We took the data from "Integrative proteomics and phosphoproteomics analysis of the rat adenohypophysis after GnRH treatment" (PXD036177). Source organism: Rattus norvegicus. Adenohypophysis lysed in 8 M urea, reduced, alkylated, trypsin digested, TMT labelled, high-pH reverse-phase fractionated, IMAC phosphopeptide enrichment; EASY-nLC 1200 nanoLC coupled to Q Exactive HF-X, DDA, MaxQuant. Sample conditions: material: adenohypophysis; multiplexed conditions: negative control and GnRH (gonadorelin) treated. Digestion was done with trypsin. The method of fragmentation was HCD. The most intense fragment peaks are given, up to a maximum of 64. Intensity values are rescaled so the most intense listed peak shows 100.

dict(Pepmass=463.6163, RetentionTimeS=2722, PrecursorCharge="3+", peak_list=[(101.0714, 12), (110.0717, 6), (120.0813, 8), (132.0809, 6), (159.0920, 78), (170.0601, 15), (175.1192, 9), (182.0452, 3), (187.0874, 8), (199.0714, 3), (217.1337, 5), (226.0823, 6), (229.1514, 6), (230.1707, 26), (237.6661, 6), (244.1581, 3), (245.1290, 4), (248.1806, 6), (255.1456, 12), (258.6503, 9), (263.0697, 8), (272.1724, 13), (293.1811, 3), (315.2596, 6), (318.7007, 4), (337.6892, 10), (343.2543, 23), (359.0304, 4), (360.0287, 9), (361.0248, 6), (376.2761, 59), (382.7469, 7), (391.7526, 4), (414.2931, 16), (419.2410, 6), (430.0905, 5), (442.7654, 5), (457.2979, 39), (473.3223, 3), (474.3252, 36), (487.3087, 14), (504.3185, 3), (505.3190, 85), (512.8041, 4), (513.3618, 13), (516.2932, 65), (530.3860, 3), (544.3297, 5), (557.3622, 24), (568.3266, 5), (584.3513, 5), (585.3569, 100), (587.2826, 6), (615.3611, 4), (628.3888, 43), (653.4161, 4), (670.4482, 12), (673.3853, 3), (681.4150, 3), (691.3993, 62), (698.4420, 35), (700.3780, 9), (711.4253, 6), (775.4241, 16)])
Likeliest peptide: [+229.1629]-LNQLWEK[+229.1629]
Confidence in the match: confident
Theoretical neutral mass: 1387.8229 Da; Error: +3.0 ppm; Share of listed intensity explained: 58%; Backbone bonds with an ion: 6 of 6; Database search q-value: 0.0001; Protein match: Alpha-2-macroglobulin receptor-associated protein (Lrpap1, Q99068); Residues: 62-68; Organism: Rattus norvegicus; Precursor neutral mass: 1387.827 Da; Order not shown by the fragments: none
Peak assignments: Q immonium = 101.0714 | W immonium = 159.0920 | intact tag = 230.1707 | y2-H2O 2+ = 244.1581 | a1 = 315.2596 | y3-NH3 2+ = 337.6892 | b1 = 343.2543 | y1 = 376.2761 | b2 = 457.2979 | y2-H2O = 487.3087 | y2 = 505.3190 | a3 = 557.3622 | b3-NH3 = 568.3266 | b3 = 585.3569 | a4 = 670.4482 | y3-H2O = 673.3853 | b4-NH3 = 681.4150 | y3 = 691.3993 | b4 = 698.4420